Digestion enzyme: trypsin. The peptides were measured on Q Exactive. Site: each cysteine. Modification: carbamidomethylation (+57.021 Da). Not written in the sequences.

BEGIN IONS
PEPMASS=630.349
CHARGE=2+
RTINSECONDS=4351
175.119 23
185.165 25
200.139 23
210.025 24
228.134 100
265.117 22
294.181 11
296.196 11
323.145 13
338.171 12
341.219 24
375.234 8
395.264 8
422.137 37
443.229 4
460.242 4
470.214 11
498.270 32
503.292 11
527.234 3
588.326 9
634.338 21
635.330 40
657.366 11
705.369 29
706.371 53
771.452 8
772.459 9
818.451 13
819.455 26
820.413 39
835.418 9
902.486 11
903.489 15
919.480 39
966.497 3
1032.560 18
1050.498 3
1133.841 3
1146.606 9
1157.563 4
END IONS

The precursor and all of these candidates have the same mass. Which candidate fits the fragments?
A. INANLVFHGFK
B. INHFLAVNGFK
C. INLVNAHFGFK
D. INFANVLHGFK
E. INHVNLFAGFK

C, INLVNAHFGFK.

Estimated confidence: very strong
Ion assignments: a2 at 200.14 | b2 at 228.13 | y2 at 294.18 | int(NAH) at 323.15 | b3 at 341.22 | y8++ at 460.24 | int(NAHF) at 470.21 | y4 at 498.27 | y5 at 635.33 | y6 at 706.37 | y7 at 820.41 | y8 at 919.48 | y9 at 1032.56 | y10 at 1146.61
Probable co-eluting peptide: EYM(+15.99)IAMQSLR, charge 2, m/z 629.30; its peaks: y1 at 175.12 | y3 at 375.23 | y4 at 503.29 | y5 at 634.34 | y6 at 705.37 | y7 at 818.45